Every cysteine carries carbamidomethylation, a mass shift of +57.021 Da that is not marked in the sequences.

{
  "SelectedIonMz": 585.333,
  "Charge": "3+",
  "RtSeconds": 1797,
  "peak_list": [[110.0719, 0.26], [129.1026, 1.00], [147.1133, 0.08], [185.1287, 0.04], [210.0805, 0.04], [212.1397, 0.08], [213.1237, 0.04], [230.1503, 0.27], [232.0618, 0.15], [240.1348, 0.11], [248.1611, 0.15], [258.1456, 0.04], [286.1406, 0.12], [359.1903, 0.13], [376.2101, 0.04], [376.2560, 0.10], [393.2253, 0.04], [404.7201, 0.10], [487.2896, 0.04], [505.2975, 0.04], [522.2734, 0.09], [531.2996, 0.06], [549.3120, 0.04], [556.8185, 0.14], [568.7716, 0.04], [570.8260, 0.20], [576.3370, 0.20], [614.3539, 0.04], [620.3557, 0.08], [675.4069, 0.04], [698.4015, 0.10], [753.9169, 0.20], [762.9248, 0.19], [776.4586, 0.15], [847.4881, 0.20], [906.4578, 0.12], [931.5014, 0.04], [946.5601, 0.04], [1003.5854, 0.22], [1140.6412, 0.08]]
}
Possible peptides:
  TKEGVVHGVATVAEKTK | 99%
PTMs: none
Calculated mass: 1752.9734 Da
Intensity explained: 83%
Backbone bonds with an ion: 14 of 16
Source protein: Alpha-synuclein (SNCA, P37840)
Species: Homo sapiens
Fragment assignments: y1 147.1133, y2 248.1611, y3 376.2560, y4 505.2975, y5 576.3370, y6 675.4069, y7 776.4586, y8 847.4881, y9 946.5601, y10 1003.5854, y11 1140.6412, y11^2 570.8260, y12^2 620.3557, y14^2 698.4015, y15^2 762.9248, b2 230.1503, b3 359.1903, b5^2 258.1456, b6 614.3539, b7^2 376.2101, b8^2 404.7201, b15^2 753.9169, y1-18 129.1026, y4-18 487.2896, b2-18 212.1397, b2-17 213.1237, int(EGV) 286.1406, int(GVVH) 393.2253, imm H 110.0719

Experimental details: The sample under study is from Homo sapiens. Proteins were subjected to digestion with trypsin. Fragmentation by HCD.